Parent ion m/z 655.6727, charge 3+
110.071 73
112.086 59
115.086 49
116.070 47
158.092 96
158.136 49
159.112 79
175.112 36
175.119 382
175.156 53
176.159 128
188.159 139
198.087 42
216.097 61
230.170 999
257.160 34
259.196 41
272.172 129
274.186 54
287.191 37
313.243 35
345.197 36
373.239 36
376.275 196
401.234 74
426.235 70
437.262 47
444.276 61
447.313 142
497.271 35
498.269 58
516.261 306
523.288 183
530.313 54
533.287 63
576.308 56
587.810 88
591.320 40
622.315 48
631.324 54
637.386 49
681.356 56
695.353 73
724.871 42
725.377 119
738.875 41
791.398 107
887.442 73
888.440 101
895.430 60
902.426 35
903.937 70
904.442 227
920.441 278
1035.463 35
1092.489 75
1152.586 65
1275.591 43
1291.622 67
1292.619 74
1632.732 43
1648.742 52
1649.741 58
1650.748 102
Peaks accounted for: 175.119 y1+, 274.186 y2+, 576.308 y5+, 791.398 y7+, 920.441 y8+, 1035.463 y9+, 1092.489 y10+, 725.377 y11++, 287.191 b1+, 401.234 b2+, 516.261 b3+, 437.262 b4++, 523.288 b6++, 587.810 b7++, 631.324 b8++, 695.353 b9++, 738.875 b10++, 158.092 y1-NH3+, 257.160 y2-NH3+, 902.426 y8-H2O+, 622.315 b8-H2O++, 887.442 b13-NH3++, 259.196 a1+, 373.239 a2+, 530.313 internal DK(tmt)G, 112.086 imm(R-NH3), 230.170 intact tag
ID: (tmt)-GNDK(tmt)GDESQSQSVR
Confidence: 99%
Alternative assignments: none
Modified residues: a TMT 6/10/11-plex tag on the N-terminus and a TMT 6/10/11-plex tag on K4
Calculated mass: 1963.9965 Da
Mass error: -0.1 ppm
Bonds covered: 12 of 13
Taxon: Homo sapiens
Precursor neutral mass: 1963.996 Da
Order not fixed by the main ion series: Q11-S12

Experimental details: This sample is of Homo sapiens origin. Sample conditions: strain: KKU-100; material: biliary tract cancer cells; extract: whole proteome. Proteolysis was carried out with trypsin. Measurements were performed with Q Exactive as the instrument.